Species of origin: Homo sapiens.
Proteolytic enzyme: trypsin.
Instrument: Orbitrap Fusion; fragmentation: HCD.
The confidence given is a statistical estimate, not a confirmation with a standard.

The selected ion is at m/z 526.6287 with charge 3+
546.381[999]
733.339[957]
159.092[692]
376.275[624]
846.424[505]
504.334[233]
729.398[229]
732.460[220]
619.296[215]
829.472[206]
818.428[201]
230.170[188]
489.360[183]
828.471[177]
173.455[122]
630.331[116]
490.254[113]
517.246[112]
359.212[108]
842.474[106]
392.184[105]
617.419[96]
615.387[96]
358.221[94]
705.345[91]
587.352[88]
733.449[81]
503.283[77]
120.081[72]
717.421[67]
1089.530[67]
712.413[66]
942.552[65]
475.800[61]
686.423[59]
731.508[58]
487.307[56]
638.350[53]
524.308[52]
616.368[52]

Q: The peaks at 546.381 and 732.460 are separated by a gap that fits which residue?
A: Gap of 186.079 observed, consistent with residue mass 186.079 for tryptophan (W).

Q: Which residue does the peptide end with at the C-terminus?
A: Lysine, i.e. K.

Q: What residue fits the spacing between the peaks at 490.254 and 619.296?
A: With a residue mass of 129.043, glutamate (E) matches the gap of 129.042.

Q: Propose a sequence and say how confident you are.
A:
1. (tmt)-EMENLWGIK(tmt)	99%

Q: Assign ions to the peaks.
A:
* 376.275 = y1
* 489.360 = y2
* 546.381 = y3
* 732.460 = y4
* 359.212 = b1
* 490.254 = b2
* 619.296 = b3
* 733.339 = b4
* 846.424 = b5
* 1089.530 = b7
* 358.221 = y4-NH3(2+)
* 942.552 = y6-NH3
* 705.345 = a4
* 818.428 = a5
* 159.092 = imm(W)
* 230.170 = intact tag

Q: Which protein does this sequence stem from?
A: Intermembrane lipid transfer protein VPS13C (VPS13C, Q709C8), residues 2234 to 2242.

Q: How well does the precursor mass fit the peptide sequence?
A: The calculated m/z is 526.6302, so the error is -2.9 ppm.